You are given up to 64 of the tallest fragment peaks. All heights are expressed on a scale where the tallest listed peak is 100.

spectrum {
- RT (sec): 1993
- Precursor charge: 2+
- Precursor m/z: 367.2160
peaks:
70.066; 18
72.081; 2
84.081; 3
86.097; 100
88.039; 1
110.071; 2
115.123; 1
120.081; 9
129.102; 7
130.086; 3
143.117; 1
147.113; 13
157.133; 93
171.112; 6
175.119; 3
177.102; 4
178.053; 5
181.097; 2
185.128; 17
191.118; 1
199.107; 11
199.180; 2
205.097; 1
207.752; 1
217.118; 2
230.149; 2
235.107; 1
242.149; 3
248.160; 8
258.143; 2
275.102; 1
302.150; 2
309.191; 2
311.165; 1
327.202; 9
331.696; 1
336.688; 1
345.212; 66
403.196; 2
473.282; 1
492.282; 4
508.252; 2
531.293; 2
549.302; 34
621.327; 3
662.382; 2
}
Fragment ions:
- 147.113: y1 +K
- 248.160: y2 +T
- 345.212: y3 +P
- 492.282: y4 +F
- 549.302: y5 +G
- 662.382: y6 +L
- 331.696: y6²⁺
- 185.128: b2 +AL
- 242.149: b3 +G
- 129.102: y1-H2O
- 130.086: y1-NH3
- 230.149: y2-H2O
- 327.202: y3-H2O
- 531.293: y5-H2O
- 157.133: a2
- 143.117: int. LG-CO
- 171.112: int. LG
- 177.102: int. GF-CO
- 181.097: int. PT-H2O
- 199.107: int. PT
- 205.097: int. GF
- 302.150: int. GFP
- 403.196: int. GFPT
- 70.066: immonium P
- 84.081: immonium K-NH3
- 86.097: immonium L/I
- 120.081: immonium F
Proposed peptide: ALGFPTK (confidence 99%)
PTMs: none; Formula: C35H56N8O9; Calculated mass: 732.4170 Da; Mass error: +0.6 ppm; Explained intensity: 92%; Bonds covered: 6 of 6; From protein: Citrate synthase (RAM_43260, A0A9R0P6E0); Protein positions: 382-388; Taxon: Amycolatopsis mediterranei; Precursor neutral mass: 732.417 Da; Order taken from the database: none

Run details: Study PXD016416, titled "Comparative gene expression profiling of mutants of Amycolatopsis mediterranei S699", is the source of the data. The biological source of the sample is Amycolatopsis mediterranei S699. Sample details: material: cells. For digestion, trypsin was used. Source instrument: Q Exactive.